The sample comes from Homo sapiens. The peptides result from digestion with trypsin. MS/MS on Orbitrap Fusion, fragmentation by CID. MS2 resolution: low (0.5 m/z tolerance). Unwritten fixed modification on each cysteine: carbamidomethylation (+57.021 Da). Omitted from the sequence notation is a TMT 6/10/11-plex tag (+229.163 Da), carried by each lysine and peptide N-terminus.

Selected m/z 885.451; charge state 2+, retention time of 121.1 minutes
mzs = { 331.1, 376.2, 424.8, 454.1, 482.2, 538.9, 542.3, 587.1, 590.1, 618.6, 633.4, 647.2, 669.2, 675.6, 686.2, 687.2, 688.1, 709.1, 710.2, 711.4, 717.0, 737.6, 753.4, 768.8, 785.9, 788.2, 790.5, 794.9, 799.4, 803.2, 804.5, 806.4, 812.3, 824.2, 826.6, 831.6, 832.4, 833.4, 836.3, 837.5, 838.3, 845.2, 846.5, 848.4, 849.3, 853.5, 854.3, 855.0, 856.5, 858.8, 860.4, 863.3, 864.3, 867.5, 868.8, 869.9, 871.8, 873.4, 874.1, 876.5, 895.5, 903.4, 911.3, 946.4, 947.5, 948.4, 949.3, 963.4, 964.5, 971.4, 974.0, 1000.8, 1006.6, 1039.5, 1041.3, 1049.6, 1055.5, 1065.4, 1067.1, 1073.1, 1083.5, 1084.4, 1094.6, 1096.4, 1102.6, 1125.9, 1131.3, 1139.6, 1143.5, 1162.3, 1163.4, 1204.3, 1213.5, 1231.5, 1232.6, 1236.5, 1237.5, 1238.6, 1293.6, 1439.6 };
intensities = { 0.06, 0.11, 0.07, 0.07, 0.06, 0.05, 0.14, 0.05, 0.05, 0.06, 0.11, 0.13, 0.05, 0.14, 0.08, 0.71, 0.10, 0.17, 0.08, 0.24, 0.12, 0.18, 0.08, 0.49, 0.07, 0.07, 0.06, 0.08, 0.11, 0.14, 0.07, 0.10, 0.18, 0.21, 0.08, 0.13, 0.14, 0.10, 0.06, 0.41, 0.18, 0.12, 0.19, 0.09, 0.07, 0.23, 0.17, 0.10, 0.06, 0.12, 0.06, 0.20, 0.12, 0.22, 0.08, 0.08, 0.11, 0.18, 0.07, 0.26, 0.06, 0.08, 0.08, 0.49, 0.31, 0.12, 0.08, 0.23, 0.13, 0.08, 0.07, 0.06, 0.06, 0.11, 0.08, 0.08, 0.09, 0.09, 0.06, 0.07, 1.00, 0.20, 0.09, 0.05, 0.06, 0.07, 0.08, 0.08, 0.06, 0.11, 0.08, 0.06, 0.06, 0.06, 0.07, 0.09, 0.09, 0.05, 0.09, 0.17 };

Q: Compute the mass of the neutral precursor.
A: From (m/z − 1.00728) × 2 we get 1768.887 Da.

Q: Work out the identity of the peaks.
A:
590.1	y(6)
687.2	y(7) +P
824.2	y(8) +H
971.4	y(9) +F
1084.4	y(10) +L
1213.5	y(11) +E
1439.6	y(13) +PE
331.1	b(1) +T
686.2	b(4) +PEE
799.4	b(5) +L
946.4	b(6) +F
1083.5	b(7) +H
1293.6	b(9) +PL
768.8	b(12)²⁺ +GAD
812.3	b(13)²⁺ +S
1065.4	b(7)-H2O
1055.5	a(7)
711.4	b(11)²⁺ or y(13)-H2O²⁺
876.5	precursor-H2O²⁺
688.1	y(7) 13C
947.5	b(6) 13C

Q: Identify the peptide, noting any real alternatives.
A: TPEELFHPLGADSQ [confident, 99%]

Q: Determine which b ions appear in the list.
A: b1, b4, b5, b6, b7, b9, b12 and b13.

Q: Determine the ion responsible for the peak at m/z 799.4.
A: That's b(5) at m/z 799.4, in other words the first 5 residues (TPEEL), charge 1+.